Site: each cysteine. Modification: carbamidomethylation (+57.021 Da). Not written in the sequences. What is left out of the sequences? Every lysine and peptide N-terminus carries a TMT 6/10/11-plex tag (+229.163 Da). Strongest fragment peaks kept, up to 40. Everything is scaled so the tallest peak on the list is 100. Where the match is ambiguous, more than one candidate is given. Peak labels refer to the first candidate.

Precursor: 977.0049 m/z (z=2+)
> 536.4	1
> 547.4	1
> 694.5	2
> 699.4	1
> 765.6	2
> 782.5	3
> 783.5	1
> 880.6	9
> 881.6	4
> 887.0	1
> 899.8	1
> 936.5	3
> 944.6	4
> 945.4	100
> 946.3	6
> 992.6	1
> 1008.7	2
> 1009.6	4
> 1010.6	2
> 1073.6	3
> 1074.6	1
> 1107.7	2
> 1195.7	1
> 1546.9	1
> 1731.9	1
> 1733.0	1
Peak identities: 536.4 y2, 699.4 y3, 945.4 y5, 1073.6 y6, 547.4 b3, 694.5 b4, 765.6 b5, 880.6 b6, 1008.7 b7, 1107.7 b8, 881.6 b6 iso1, 946.3 y5 iso1, 1074.6 y6 iso1
Possible sequences:
* LGFFADQVM(ox)YCK - 0.99
Modified residues: oxidation on M9
Chemical formula: C84[13C]8H139N17[15N]2O23S2
Mass error: +0.5 ppm
Explained intensity: 84%
Protein match: Cation-transporting P-type ATPase N-terminal domain-containing protein (PECAL_6P04890, A0A8J2T1N8)
Location: 968-979
Taxon: Pelagomonas calceolata

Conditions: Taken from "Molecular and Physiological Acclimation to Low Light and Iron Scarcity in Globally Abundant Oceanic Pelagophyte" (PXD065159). The sample derives from Pelagomonas calceolata. Conditions of this sample: strain: CCMP1756; material: cells; medium: Aquil synthetic seawater; mixed conditions: iron replete, deplete and resupply at high and low light, day and night, plus pooled reference; fraction: 9. The protein sample was treated with trypsin for digestion. Acquisition details: instrument LTQ Orbitrap Velos, fragmentation CID. Fragment tolerance: 0.5 m/z.